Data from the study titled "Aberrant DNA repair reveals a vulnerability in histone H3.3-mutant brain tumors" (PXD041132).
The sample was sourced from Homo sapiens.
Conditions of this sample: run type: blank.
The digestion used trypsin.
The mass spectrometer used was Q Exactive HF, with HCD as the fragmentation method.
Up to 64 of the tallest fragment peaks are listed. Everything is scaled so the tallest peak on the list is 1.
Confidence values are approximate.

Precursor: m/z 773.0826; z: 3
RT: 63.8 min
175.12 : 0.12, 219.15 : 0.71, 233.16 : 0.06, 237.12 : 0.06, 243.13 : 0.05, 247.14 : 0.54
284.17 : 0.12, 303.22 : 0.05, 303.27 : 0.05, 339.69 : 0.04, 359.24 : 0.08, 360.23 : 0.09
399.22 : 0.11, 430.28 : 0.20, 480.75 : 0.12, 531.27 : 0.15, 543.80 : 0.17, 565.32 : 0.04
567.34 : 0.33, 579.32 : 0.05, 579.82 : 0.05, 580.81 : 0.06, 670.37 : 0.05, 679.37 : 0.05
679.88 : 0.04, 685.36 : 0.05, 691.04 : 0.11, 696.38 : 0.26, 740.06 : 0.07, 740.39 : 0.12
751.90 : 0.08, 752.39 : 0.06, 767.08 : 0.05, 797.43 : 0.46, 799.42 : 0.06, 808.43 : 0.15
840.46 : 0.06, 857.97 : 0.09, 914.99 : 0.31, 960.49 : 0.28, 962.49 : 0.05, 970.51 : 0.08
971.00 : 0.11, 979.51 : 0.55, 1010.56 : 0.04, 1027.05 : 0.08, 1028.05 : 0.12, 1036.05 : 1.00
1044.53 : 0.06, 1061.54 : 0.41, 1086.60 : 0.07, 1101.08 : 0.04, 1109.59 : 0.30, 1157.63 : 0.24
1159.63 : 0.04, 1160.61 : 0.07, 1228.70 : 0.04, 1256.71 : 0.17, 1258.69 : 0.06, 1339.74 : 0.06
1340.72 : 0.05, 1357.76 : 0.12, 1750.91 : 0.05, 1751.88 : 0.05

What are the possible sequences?
VFLENVIRDAVTYTEHAK[Propionyl]R
Reliability: 0.90
Alternatives: -

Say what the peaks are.
175.12 = y1, 219.15 = a2, 243.13 = int(LE), 247.14 = b2, 284.17 = y4^2, 339.69 = y5-H2O^2, 359.24 = y2, 360.23 = b3, 399.22 = y6^2, 430.28 = y3, 480.75 = y7^2, 531.27 = y8^2, 543.80 = b9^2, 567.34 = y4, 579.32 = b10^2, 579.82 = b10^2 iso1, 580.81 = y9^2, 670.37 = b12-H2O^2, 679.37 = b12^2, 685.36 = b6-NH3, 691.04 = y17^3, 696.38 = y5, 740.06 = y18^3, 740.39 = y18^3 iso1, 751.90 = y12^2, 767.08 = precursor-H2O^3, 797.43 = y6, 799.42 = y13-H2O^2, 808.43 = y13^2, 857.97 = y14^2, 914.99 = y15^2, 960.49 = y7, 970.51 = y16-H2O^2, 971.00 = b17-H2O^2, 979.51 = y16^2, 1027.05 = y17-H2O^2, 1036.05 = y17^2, 1061.54 = y8, 1086.60 = b9, 1101.08 = y18-NH3^2, 1109.59 = y18^2, 1157.63 = b10, 1160.61 = y9, 1256.71 = b11, 1339.74 = b12-H2O, 1340.72 = b12-NH3, 1357.76 = b12, 1750.91 = b15